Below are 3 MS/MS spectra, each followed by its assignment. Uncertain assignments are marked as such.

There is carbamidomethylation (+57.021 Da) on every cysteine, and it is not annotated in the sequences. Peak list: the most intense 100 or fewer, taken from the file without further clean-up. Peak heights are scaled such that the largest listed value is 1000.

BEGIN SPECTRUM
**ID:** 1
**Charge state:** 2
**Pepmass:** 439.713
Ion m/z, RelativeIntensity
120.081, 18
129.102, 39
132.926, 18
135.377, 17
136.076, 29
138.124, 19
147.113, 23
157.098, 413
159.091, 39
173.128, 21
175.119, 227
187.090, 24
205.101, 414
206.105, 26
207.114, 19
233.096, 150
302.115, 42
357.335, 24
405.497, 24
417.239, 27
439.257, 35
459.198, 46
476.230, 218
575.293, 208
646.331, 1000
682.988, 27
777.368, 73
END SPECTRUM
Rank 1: TMAVWDR
Confidence: strong
Bonds covered: 5 of 6; Precursor neutral mass: 877.411 Da
Labelled peaks: 159.091 -> imm. W; 175.119 -> y1; 205.101 -> a2; 206.105 -> a2 isotope; 233.096 -> b2; 302.115 -> WD internal; 459.198 -> y3-NH3; 476.230 -> y3; 575.293 -> y4; 646.331 -> y5; 777.368 -> y6

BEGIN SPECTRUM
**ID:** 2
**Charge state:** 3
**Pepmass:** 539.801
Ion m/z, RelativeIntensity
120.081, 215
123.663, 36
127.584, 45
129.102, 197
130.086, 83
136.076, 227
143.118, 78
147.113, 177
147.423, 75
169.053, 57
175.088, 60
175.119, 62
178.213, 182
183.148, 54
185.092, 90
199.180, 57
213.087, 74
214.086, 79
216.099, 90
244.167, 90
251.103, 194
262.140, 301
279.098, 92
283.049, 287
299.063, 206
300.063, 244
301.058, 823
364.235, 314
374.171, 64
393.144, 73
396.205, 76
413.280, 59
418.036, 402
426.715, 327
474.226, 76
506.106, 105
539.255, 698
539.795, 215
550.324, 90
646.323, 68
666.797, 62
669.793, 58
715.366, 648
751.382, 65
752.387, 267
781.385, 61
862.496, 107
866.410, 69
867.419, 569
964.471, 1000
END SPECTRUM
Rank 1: unidentified
Precursor neutral mass: 1616.381 Da

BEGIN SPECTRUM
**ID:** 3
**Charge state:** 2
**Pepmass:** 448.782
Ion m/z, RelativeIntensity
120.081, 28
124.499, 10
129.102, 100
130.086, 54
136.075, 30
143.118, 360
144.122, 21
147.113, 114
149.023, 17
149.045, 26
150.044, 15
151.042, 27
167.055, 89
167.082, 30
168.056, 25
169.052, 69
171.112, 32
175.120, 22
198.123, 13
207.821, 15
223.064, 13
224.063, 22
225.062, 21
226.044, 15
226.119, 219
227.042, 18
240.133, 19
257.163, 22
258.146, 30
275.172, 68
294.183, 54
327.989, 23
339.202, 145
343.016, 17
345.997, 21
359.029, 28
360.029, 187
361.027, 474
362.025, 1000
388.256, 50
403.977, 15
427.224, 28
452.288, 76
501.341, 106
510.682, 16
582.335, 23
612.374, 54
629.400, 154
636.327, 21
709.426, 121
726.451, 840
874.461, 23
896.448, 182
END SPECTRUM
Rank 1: GLPQIIQK
Confidence: very strong
Bonds covered: 6 of 7; Precursor neutral mass: 895.549 Da
Labelled peaks: 129.102 -> y1-H2O; 130.086 -> y1-NH3; 143.118 -> a2; 144.122 -> a2 isotope; 147.113 -> y1; 171.112 -> b2; 257.163 -> y2-H2O; 258.146 -> y2-NH3; 275.172 -> y2; 339.202 -> LPQ internal; 388.256 -> y3; 452.288 -> LPQI internal; 501.341 -> y4; 612.374 -> y5-NH3; 629.400 -> y5; 709.426 -> y6-NH3; 726.451 -> y6

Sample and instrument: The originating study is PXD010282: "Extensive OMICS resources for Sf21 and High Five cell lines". Species in the dataset: Spodoptera frugiperda and Trichoplusia ni. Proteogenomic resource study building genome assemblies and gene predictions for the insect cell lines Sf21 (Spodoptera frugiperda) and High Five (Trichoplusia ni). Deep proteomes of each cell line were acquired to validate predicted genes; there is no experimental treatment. Proteins were proteolysed with trypsin. Note that fragments of known charge are reported as if singly charged.